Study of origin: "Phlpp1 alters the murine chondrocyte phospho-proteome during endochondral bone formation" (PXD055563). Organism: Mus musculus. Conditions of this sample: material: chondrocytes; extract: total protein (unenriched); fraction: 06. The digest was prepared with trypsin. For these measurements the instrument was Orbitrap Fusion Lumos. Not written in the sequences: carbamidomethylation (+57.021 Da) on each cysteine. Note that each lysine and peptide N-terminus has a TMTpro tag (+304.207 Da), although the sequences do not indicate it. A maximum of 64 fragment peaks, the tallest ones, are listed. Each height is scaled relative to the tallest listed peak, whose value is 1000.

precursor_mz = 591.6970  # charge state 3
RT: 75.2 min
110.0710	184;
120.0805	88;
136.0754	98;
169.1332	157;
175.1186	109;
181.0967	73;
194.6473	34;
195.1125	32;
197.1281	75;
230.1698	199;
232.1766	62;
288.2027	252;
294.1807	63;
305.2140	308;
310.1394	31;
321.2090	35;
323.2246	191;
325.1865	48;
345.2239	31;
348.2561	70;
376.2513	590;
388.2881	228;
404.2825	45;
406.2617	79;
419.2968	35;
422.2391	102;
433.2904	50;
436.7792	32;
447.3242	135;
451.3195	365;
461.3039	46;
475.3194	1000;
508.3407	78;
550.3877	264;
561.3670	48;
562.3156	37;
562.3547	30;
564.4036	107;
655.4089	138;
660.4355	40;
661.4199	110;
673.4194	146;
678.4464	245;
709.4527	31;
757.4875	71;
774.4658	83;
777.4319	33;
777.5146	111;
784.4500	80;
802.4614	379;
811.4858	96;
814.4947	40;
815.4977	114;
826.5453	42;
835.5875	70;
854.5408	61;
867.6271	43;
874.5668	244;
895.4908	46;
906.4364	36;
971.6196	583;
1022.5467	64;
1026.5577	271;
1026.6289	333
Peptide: AVPTEPPVQKV (confidence 99%)
Calculated monoisotopic mass: 1772.0693 Da
Mass error: -0.1 ppm
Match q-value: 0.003
Taxon: Mus musculus
Precursor neutral mass: 1772.069 Da
Order taken from the database: P3-T4, K10-V11
Peak annotations:
| m/z | ion |
|---|---|
| 169.13 | internal-VP-CO |
| 195.11 | internal-PP |
| 197.13 | internal-VP |
| 294.18 | internal-PPV |
| 305.21 | whole tag |
| 325.19 | internal-PVQ |
| 348.26 | a1 |
| 376.25 | b1 |
| 422.24 | internal-PPVQ |
| 447.32 | a2 |
| 475.32 | b2 |
| 550.39 | y2 |
| 561.37 | internal-QK |
| 655.41 | b4-H2O |
| 660.44 | y3-H2O |
| 661.42 | y3-NH3 |
| 673.42 | b4 |
| 678.45 | y3 |
| 757.49 | internal-PVQK |
| 774.47 | a5 |
| 777.51 | y4 |
| 784.45 | b5-H2O |
| 802.46 | b5 |
| 854.54 | internal-PPVQK |
| 874.57 | y5 |
| 971.62 | y6 |